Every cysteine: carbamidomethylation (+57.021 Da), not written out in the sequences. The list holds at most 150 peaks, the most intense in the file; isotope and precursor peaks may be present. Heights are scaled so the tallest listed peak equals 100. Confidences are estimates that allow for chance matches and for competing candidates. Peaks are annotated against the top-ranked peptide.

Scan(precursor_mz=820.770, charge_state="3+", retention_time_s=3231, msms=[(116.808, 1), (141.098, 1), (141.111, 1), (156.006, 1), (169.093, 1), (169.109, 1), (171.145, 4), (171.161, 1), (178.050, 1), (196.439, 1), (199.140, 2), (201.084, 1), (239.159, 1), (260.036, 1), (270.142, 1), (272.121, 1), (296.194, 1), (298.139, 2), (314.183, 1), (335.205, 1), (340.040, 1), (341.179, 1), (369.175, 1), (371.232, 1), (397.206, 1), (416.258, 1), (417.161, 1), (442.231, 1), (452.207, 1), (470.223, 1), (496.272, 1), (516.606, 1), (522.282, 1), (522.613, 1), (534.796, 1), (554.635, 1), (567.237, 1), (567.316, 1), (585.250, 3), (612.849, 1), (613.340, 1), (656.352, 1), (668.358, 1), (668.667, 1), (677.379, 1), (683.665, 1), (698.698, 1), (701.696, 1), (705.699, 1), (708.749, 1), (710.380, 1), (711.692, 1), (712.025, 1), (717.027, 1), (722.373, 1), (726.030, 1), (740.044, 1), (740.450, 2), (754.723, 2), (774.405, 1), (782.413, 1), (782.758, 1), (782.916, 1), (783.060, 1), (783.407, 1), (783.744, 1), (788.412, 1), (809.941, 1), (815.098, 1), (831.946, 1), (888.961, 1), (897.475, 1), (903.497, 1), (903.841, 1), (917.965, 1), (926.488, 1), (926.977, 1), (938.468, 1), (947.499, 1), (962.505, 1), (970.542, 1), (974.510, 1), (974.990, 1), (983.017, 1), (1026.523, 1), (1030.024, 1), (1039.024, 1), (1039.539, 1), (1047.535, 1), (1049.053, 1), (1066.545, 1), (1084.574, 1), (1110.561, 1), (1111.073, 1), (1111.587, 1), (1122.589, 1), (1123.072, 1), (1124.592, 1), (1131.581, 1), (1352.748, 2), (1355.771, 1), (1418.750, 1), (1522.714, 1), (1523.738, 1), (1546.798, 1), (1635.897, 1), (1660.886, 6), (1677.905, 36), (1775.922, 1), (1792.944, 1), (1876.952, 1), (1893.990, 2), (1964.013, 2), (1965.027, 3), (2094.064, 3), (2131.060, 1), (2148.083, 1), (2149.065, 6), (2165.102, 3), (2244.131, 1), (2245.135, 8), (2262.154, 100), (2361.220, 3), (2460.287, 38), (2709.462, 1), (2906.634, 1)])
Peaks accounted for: 416.258 y3 +RQL, 740.450 y6 +APR, 534.796 y9^2+ +AQE, 612.849 y10^2+ +R, 1352.748 y11 +Q, 1677.905 y14 +PVE, 1792.944 y15 +D, 1893.990 y16 +T, 947.499 y16^2+, 1965.027 y17 +A, 983.017 y17^2+, 2094.064 y18 +E, 1047.535 y18^2+, 2165.102 y19 +A, 722.373 y19^3+, 2262.154 y20 +P, 1131.581 y20^2+, 754.723 y20^3+, 2361.220 y21 +V, 296.194 b3 +VVP, 496.272 b5 +AE, 567.316 b6 +A, 668.358 b7 +T, 782.413 y13-NH3^2+, 1660.886 y14-NH3, 1775.922 y15-NH3, 1876.952 y16-NH3, 974.510 y17-NH3^2+, 1039.024 y18-NH3^2+, 2148.083 y19-NH3, 2244.131 y20-H2O, 2245.135 y20-NH3, 1123.072 y20-NH3^2+, 815.098 p-NH3^3+, 2460.287 p, 298.139 PAE internal, 369.175 PAEA internal, 397.206 VPAE internal, 417.161 EATD internal, 470.223 PAEAT internal, 585.250 PAEATD internal
Match: VVPAEATDPVEQRAQEAPRRQL, high, 90%
Mods: none
Chemical formula: C104H174N34O35
Theoretical neutral mass: 2459.2881 Da
Share of listed intensity explained: 88%
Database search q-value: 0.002
Source protein: Cholecystokinin (Cck, P09240)
Position in protein: 23-44
Measured neutral mass: 2459.288 Da
Order taken from the database: P9-E11, A14-E16, A17-R19, R20-L22

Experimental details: Organism: Mus musculus. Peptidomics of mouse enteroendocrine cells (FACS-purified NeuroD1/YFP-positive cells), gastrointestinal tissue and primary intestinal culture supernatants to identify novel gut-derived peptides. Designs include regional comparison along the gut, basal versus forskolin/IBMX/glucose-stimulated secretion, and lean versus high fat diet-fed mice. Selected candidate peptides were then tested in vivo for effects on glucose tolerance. No protease was used to prepare these peptides. Data were collected on Q Exactive.